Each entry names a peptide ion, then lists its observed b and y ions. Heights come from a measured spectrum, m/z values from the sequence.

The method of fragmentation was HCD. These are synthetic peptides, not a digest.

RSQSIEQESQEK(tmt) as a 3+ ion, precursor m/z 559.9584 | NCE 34
230.119	3	b4(2+)
286.661	3	b5(2+)
317.192	4	y3(2+)
351.182	9	b6(2+)
360.708	5	y4(2+)
372.199	10	b3
376.276	74	y1
415.212	6	b7(2+)
459.231	18	b4
479.733	14	b8(2+)
505.318	100	y2
523.249	4	b9(2+)
572.315	56	b5
633.377	41	y3
651.800	3	b11(2+)
701.358	58	b6
720.409	39	y4
829.416	36	b7
849.452	11	y5
958.459	26	b8
977.510	2	y6
1045.491	8	b9
1173.549	2	b10

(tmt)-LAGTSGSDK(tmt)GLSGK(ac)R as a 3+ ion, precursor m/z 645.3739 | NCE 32
175.119	24	y1
343.254	27	b1
402.246	2	y3
414.291	14	b2
471.313	3	b3
489.278	5	y4
508.824	100	y7(2+)
566.338	3	y8(2+)
572.361	4	b4
602.362	2	y5
609.854	2	y9(2+)
638.365	20	y10(2+)
659.383	10	y6
666.880	11	b10(2+)
681.881	8	y11(2+)
716.414	2	b6
723.422	16	b11(2+)
732.404	4	y12(2+)
760.915	31	y13(2+)
766.938	13	b12(2+)
795.449	7	b13(2+)
796.434	38	y14(2+)
803.446	3	b7
880.501	23	b14(2+)
918.473	23	b8

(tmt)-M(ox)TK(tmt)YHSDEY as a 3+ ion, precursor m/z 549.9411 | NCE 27
182.081	23	y1
311.124	8	y2
418.259	12	b3(2+)
426.151	4	y3
499.791	40	b4(2+)
513.183	8	y4
568.320	100	b5(2+)
585.785	6	y7(2+)
611.836	31	b6(2+)
636.309	2	y8(2+)
650.242	15	y5
669.350	50	b7(2+)
733.871	50	b8(2+)
813.305	4	y6

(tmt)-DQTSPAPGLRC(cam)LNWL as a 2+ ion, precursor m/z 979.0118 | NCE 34
318.181	8	y2
345.197	100	b1
473.256	35	b2
574.303	39	b3
626.846	15	b10(2+)
661.335	49	b4
706.861	8	b11(2+)
763.403	9	b12(2+)
820.425	55	b13(2+)
829.425	87	b6
861.440	7	y6
913.464	20	b14(2+)
983.500	8	b8
1096.584	6	b9
1128.598	39	y9
1199.635	7	y10
1296.688	58	y11
1383.720	25	y12
1484.768	16	y13
1612.826	21	y14

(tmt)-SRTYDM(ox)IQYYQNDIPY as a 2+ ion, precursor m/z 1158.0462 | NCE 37
182.081	2	y1
279.134	100	y2
317.202	2	b1
392.218	2	y3
473.303	3	b2
574.351	2	b3
620.813	27	b8(2+)
702.345	17	b9(2+)
737.414	3	b4
783.877	7	b10(2+)
847.906	6	b11(2+)
852.441	39	b5
904.927	4	b12(2+)
962.441	25	b13(2+)
999.477	3	b6
1112.561	2	b7
1240.619	4	b8
1403.683	2	b9
1566.746	1	b10

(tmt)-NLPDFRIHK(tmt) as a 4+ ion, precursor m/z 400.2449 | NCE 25
257.171	4	y2(2+)
310.534	98	y5(3+)
344.213	98	b1
376.276	16	y1
381.228	50	y7(3+)
391.764	4	y4(2+)
408.235	1	b8(3+)
457.297	65	b2
465.298	80	y5(2+)
486.777	7	b6(2+)
513.335	4	y2
522.811	90	y6(2+)
543.319	4	b7(2+)
571.338	100	y7(2+)
626.419	2	y3
669.377	34	b4

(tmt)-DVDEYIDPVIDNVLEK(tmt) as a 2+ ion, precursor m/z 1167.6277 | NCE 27
345.197	7	b1
376.276	17	y1
444.266	6	b2
505.318	9	y2
559.292	32	b3
618.402	10	y3
688.335	13	b4
717.471	3	y4
831.514	25	y5
851.398	16	b5
946.541	10	y6
964.482	24	b6
1059.625	7	y7
1079.509	100	b7
1255.746	70	y9
1275.631	4	b9
1370.773	11	y10
1388.715	3	b10
1483.857	4	y11
1503.742	6	b11
1646.920	2	y12
1775.963	3	y13